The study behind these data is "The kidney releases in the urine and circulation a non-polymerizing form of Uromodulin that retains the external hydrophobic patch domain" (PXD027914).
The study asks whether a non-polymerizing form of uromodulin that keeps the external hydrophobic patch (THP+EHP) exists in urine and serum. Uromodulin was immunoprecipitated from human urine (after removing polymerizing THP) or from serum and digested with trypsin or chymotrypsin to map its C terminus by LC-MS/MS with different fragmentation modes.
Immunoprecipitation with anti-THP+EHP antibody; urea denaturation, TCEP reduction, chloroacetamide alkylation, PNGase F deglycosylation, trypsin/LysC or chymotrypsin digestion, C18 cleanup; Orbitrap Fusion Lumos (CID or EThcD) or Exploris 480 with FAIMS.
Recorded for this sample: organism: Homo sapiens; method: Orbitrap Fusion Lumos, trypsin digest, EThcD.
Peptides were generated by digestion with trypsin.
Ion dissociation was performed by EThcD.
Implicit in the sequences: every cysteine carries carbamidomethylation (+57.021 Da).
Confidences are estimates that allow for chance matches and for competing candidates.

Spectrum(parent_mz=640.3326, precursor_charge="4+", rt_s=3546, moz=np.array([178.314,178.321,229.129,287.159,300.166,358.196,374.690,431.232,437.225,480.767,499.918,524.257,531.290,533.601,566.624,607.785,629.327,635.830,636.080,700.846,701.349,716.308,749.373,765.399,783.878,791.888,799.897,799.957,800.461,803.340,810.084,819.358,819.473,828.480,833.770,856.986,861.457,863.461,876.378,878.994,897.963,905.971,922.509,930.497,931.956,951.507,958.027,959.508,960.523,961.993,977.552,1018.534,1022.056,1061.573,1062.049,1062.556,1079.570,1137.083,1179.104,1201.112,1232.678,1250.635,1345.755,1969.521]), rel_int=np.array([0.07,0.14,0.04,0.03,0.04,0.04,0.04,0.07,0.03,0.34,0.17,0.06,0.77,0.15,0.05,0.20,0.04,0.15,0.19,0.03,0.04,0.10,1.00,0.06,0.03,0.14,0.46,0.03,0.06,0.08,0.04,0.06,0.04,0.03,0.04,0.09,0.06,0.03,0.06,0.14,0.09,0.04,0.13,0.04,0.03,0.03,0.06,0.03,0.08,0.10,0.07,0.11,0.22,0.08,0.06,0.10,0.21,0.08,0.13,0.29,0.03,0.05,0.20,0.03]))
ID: NAHPSLQLVTPGIRPTGSAQDDQR
Assignment confidence: almost certain
Mods: none
Monoisotopic mass: 2557.2997 Da
Precursor error: +0.6 ppm
Share of listed intensity explained: 89%
Bond coverage: 21 of 23
Measured neutral mass: 2557.301 Da
Residues the ladder does not order: H3-P4, R14-P15
Identified fragments:
- 287.159: z2+
- 374.690: b7++
- 431.232: b8++
- 437.225: c4+
- 480.767: b9++
- 499.918: y14+++
- 524.257: c5+
- 531.290: b10++
- 533.601: y15+++
- 566.624: y16+++
- 607.785: z11++
- 635.830: precursor-H2O++++
- 636.080: precursor-NH3++++
- 700.846: y13++
- 701.349: y13++ isotope
- 716.308: z6+
- 749.373: y14++
- 765.399: c7+
- 791.888: z15++
- 799.897: y15++
- 799.957: c15++
- 800.461: c15++ isotope
- 803.340: z7+
- 810.084: z23+++
- 819.358: y7+
- 861.457: b8+
- 876.378: y8+
- 878.994: c17++
- 897.963: z17++
- 905.971: y17++
- 922.509: c18++
- 958.027: c19++
- 960.523: b9+
- 961.993: z18++
- 977.552: c9+
- 1018.534: z19++
- 1022.056: c20++
- 1061.573: b10+
- 1062.049: z20++
- 1062.556: z20++ isotope
- 1079.570: c21++
- 1137.083: c22++
- 1179.104: z22++
- 1201.112: c23++
- 1232.678: c12+
- 1345.755: c13+